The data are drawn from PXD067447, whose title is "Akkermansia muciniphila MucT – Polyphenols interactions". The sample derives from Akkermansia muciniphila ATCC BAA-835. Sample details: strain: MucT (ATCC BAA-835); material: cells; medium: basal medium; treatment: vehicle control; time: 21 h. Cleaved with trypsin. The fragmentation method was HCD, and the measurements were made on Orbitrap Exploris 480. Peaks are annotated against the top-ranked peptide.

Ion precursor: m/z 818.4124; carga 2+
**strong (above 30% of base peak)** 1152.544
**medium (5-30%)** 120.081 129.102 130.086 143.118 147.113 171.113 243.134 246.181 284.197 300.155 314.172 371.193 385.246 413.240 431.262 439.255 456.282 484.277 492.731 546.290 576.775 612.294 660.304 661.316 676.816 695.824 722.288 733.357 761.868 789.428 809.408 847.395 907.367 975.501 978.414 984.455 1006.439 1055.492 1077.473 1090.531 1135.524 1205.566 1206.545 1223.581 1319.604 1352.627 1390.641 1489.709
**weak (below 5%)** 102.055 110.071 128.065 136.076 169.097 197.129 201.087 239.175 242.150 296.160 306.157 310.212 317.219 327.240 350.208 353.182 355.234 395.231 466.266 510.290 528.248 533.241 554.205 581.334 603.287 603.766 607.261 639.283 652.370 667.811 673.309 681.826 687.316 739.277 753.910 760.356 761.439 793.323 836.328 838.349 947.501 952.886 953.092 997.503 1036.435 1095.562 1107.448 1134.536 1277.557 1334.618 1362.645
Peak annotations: 102.055: immonium E, 110.071: immonium H, 129.102: y1-H2O, 130.086: y1-NH3, 143.118: a2, 147.113: y1, 169.097: internal AP, 171.113: b2, 201.087: internal EA, 243.134: internal LE, 246.181: y2, 284.197: b3, 296.160: internal LEA-H2O, 300.155: internal GLE, 306.157: internal PAH, 314.172: internal LEA, 317.219: y3, 371.193: internal GLEA, 385.246: a4, 395.231: b4-H2O, 413.240: b4, 431.262: y4, 456.282: a5, 466.266: b5-H2O, 484.277: b5, 492.731: y8++, 528.248: y9++, 546.290: y5, 576.775: y10++, 581.334: b6, 603.287: b11++, 607.261: internal PAHWD, 612.294: y11++, 652.370: b7, 660.304: b12++, 661.316: y6, 667.811: y12-H2O++, 676.816: y12++, 687.316: b13-NH3++, 695.824: b13++, 722.288: internal PAHWDD, 733.357: y13++, 761.868: y14++, 789.428: b8, 809.408: prec-H2O++, 847.395: y7, 975.501: b9, 984.455: y8, 1055.492: y9, 1090.531: b10, 1134.536: y10-H2O, 1135.524: y10-NH3, 1152.544: y10, 1205.566: b11, 1206.545: y11-NH3, 1223.581: y11, 1319.604: b12, 1334.618: y12-H2O, 1352.627: y12, 1362.645: a13, 1390.641: b13, 1489.709: b14
Proposed peptides:
1) LGLEAPAHWDDNAVK (very high)
PTMs: none; Theoretical neutral mass: 1634.8053 Da; Mass error: +3.0 ppm; Intensity explained: 82%; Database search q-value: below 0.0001; Protein's organism: Akkermansia muciniphila; Order not shown by the fragments: none